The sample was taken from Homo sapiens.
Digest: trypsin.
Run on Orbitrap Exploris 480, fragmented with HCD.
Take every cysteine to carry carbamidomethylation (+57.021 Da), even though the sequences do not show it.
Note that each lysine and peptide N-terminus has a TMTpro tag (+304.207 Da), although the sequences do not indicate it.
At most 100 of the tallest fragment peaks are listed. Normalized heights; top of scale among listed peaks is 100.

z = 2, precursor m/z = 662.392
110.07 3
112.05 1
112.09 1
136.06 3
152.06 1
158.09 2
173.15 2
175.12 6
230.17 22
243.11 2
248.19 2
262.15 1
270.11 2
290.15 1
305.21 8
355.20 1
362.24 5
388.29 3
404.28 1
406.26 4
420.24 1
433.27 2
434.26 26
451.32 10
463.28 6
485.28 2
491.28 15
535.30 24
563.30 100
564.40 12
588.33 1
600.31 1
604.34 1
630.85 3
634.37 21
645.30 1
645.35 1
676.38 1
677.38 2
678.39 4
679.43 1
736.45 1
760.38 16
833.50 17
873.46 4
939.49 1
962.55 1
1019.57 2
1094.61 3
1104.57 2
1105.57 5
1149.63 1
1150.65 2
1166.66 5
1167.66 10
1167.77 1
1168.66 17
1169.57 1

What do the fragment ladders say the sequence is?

The uncharged mass of the precursor at m/z 662.392 (2+) is 1322.769 Da.

The y series is read from the C-terminus and starts from water plus a proton (19.018):
y1 451.32: +432.30 = K(+304.21)
y2 564.40: +113.08 = L/I
y3 679.43: +115.03 = D
y4 736.45: +57.02 = G
y5 833.50: +97.05 = P
y6 962.55: +129.05 = E
The gap from the last y ion to the whole peptide (MH+) is 361.23, which corresponds to G with the terminal +304.21

b series, N-terminal end first, starting from the mass of a proton (1.007):
b1 362.24: +361.23 = G with the terminal +304.21
b2 491.28: +129.04 = E
b3 588.33: +97.05 = P
b4 645.35: +57.02 = G
b5 760.38: +115.03 = D
b6 873.46: +113.08 = L/I
Final b -> MH+ less water: 432.31 = K(+304.21)

Peptide matched to the spectrum: GEPGDIK, computed mass 1322.769 Da. Note that the steps do not separate L from I.

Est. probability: 99%
Identified fragments: 270.11 internal PGD | 305.21 intact tag | 362.24 b1 | 451.32 y1 | 463.28 a2 | 491.28 b2 | 564.40 y2 | 588.33 b3 | 645.35 b4 | 679.43 y3 | 736.45 y4 | 760.38 b5 | 833.50 y5 | 873.46 b6 | 962.55 y6